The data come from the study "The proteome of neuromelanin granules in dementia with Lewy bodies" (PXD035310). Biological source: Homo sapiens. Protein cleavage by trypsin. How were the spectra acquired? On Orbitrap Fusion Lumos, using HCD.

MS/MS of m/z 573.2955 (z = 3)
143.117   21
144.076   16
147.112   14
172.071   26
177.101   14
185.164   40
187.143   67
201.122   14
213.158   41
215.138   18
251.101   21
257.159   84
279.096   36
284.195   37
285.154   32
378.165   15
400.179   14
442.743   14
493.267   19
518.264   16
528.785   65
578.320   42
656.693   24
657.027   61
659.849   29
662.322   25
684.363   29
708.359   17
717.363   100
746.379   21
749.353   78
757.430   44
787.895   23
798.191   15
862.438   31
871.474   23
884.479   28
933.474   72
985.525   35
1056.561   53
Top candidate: [Carbamidomethyl]-NLDYVATSIHEAVTK, 80%
Assignments: a(1) = 144.08 | y(1) = 147.11 | b(1) = 172.07 | y(4)-17^2+ = 201.12 | int DY-28 = 251.10 | a(2) = 257.16 | int DY = 279.10 | b(2) = 285.15 | int DYV = 378.17 | b(3) = 400.18 | y(8)^2+ = 442.74 | y(9)^2+ = 493.27 | y(10)^2+ = 528.79 | y(11)^2+ = 578.32 | y(12)^2+ = 659.85 | y(6) = 684.36 | y(13)-18^2+ = 708.36 | y(13)^2+ = 717.36 | y(8) = 884.48 | y(9) = 985.53 | y(10) = 1056.56